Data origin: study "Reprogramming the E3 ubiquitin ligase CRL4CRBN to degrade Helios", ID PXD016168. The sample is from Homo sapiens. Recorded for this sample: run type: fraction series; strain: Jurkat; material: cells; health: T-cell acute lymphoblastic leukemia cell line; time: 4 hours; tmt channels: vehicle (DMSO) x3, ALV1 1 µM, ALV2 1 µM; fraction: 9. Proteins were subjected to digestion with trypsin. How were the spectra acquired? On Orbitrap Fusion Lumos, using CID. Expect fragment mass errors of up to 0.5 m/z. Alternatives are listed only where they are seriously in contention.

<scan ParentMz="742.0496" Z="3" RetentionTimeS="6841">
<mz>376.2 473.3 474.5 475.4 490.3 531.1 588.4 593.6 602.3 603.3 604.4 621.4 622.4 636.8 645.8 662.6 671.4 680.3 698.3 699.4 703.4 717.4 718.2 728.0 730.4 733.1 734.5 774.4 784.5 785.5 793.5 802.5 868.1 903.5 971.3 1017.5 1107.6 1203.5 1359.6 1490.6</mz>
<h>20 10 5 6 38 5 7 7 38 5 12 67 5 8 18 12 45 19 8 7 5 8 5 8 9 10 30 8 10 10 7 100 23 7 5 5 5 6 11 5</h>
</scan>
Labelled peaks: 376.2 y1 +K[+229.1629]; 490.3 y2 +N; 621.4 y3 +M; 734.5 y4 +I; 604.4 y9++; 588.4 b3 +[+229.1629]-QET; 774.4 b4 +W; 903.5 b5 +E; 1017.5 b6 +N; 1203.5 b8 +GE; 602.3 b8++; 645.8 b9++ +S; 1490.6 b11 +SL; 802.5 b12++ +I; 868.1 b13++ +M; 473.3 y2-NH3; 636.8 b9-H2O++; 1359.6 b10-H2O; 680.3 b10-H2O++; 793.5 b12-H2O++; 622.4 y3 M+1
Hits:
- [+229.1629]-QETWENGESSLIMNK[+229.1629] [almost certain]
Mods: a TMT 6/10/11-plex tag on the N-terminus and a TMT 6/10/11-plex tag on K15
Elemental formula: C90[13C]8H156N22[15N]2O32S
Monoisotopic mass: 2223.1247 Da
Precursor error: +1.0 ppm
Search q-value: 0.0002
Precursor neutral mass: 2223.127 Da
Order taken from the database: Q1-T3, G7-E8, S10-L11